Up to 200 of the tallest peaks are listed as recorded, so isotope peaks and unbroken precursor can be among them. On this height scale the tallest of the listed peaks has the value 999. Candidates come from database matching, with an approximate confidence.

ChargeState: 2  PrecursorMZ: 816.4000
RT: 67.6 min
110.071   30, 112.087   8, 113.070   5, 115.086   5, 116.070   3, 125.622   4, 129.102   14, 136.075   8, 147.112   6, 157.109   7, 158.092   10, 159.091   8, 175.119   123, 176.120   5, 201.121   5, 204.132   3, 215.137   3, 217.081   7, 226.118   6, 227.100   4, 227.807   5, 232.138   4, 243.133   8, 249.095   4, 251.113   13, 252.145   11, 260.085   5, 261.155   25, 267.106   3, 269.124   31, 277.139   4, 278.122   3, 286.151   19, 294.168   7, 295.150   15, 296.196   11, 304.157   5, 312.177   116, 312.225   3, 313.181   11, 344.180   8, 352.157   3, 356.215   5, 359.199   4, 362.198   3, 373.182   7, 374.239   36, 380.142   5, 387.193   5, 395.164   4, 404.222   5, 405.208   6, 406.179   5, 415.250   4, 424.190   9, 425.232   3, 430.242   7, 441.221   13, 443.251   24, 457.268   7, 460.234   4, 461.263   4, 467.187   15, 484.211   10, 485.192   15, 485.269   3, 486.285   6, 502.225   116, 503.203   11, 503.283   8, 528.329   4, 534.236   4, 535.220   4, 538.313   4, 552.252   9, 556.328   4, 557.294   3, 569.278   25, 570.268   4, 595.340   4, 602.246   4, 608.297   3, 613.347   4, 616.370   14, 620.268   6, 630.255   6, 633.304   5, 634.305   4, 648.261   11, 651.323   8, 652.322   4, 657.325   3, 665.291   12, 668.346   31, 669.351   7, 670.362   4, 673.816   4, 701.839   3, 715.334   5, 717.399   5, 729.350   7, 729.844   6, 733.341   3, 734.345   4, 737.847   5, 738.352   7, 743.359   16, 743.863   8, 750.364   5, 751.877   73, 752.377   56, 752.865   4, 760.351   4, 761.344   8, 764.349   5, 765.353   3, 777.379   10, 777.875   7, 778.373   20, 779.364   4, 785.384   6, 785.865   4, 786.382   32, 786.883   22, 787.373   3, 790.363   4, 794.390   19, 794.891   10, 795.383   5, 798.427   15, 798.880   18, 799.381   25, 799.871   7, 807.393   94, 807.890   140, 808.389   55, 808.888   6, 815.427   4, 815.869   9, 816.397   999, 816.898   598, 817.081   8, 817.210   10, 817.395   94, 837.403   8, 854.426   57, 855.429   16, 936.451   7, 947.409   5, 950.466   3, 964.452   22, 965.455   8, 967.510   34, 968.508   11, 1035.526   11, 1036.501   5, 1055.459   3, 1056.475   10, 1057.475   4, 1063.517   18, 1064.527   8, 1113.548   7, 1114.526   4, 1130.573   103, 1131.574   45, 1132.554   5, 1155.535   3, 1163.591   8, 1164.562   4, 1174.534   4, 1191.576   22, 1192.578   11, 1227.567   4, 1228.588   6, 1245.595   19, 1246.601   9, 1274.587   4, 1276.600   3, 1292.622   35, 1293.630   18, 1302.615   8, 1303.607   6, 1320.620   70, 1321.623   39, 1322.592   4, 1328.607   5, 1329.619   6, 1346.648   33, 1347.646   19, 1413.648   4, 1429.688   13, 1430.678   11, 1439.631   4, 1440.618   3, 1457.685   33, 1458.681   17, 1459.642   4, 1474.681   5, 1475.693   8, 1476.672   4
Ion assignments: 175.119 = y1, 312.177 = y2, 441.221 = y3, 569.278 = y4, 668.346 = y5, 854.426 = y6, 967.510 = y7, 1130.573 = y8, 1245.595 = y9, 1346.648 = y10, 751.877 = y11 2+, 286.151 = b2, 502.225 = b4, 665.291 = b5, 778.373 = b6, 964.452 = b7, 1063.517 = b8, 1191.576 = b9, 1320.620 = b10, 1457.685 = b11, 729.350 = b11 2+, 157.109 = y1-H2O, 158.092 = y1-NH3, 294.168 = y2-H2O, 295.150 = y2-NH3, 424.190 = y3-NH3, 552.252 = y4-NH3, 651.323 = y5-NH3, 837.403 = y6-NH3, 1113.548 = y8-NH3, 1329.619 = y10-NH3, 743.359 = y11-NH3 2+, 269.124 = b2-NH3, 484.211 = b4-H2O, 648.261 = b5-NH3, 761.344 = b6-NH3, 1302.615 = b10-H2O, 936.451 = a7, 1035.526 = a8, 1163.591 = a9, 1292.622 = a10, 1429.688 = a11, 807.393 = precursor-H2O 2+, 807.890 = precursor-NH3 2+, 816.397 = precursor 2+, 217.081 = internal TD, 267.106 = internal EH, 373.182 = internal RTD, 380.142 = internal TDY, 395.164 = internal QEH, 110.071 = immonium H, 112.087 = immonium R-NH3, 136.075 = immonium Y, 159.091 = immonium W, 176.120 = y1 13C, 313.181 = y2 13C, 652.322 = y5-NH3 13C, 669.351 = y5 13C, 743.863 = y11-NH3 2+ 13C, 752.377 = y11 2+ 13C, 808.389 = precursor-NH3 2+ 13C, 808.888 = precursor-NH3 2+ 13C2, 816.898 = precursor 2+ 13C, 817.395 = precursor 2+ 13C2, 855.429 = y6 13C, 965.455 = b7 13C, 968.508 = y7 13C, 1064.527 = b8 13C, 1131.574 = y8 13C, 1192.578 = b9 13C, 1246.601 = y9 13C, 1293.630 = a10 13C, 1303.607 = b10-H2O 13C, 1321.623 = b10 13C, 1347.646 = y10 13C, 1458.681 = b11 13C
Candidate sequences: {"ERTDYLWVQEHR": "99%"}
Modifications: none; Molecular formula: C72H106N22O22; Calculated monoisotopic mass: 1630.7852 Da; Cleavages seen: 11 of 11; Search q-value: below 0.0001

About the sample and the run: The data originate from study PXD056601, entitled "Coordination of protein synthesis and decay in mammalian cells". The origin of the sample is Mus musculus. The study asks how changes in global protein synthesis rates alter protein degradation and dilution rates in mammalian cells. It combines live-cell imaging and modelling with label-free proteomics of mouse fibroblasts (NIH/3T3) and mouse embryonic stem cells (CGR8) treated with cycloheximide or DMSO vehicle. Proteins were proteolysed with trypsin. How were the spectra acquired? On Orbitrap Exploris 480, using HCD.